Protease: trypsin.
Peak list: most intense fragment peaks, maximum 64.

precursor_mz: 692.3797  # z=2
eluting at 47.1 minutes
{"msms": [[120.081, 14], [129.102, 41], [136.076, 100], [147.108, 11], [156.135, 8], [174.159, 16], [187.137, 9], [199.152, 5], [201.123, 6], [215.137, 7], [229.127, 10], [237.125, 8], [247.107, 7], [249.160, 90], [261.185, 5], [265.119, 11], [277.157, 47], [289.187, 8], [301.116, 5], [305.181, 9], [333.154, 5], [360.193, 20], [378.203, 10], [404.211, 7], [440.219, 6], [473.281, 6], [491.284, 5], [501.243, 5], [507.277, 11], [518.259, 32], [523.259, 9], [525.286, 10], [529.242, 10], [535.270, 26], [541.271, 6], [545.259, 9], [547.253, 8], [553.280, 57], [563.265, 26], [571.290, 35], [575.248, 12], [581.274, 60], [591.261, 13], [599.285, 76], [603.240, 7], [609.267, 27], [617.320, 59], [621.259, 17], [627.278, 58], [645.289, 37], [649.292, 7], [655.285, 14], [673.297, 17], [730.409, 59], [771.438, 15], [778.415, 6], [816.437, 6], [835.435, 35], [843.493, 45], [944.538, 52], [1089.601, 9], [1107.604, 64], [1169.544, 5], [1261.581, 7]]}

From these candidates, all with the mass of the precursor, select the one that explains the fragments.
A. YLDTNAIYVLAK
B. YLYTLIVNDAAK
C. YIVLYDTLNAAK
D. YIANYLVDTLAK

Result: B, YLYTLIVNDAAK.

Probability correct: 0.99
What each peak is: 129.102 y1-H2O, 136.076 imm Y, 201.123 y2-NH3, 215.137 internal-TL, 237.125 internal-YT-CO, 247.107 internal-YT-H2O, 249.160 a2, 265.119 internal-YT, 277.157 b2, 289.187 y3, 301.116 internal-NDA, 360.193 internal-LYT-H2O, 378.203 internal-LYT, 404.211 y4, 440.219 b3, 491.284 internal-LYTL, 518.259 y5, 523.259 b4-H2O, 541.271 b4, 617.320 y6, 730.409 y7, 843.493 y8, 944.538 y9, 1089.601 y10-H2O, 1107.604 y10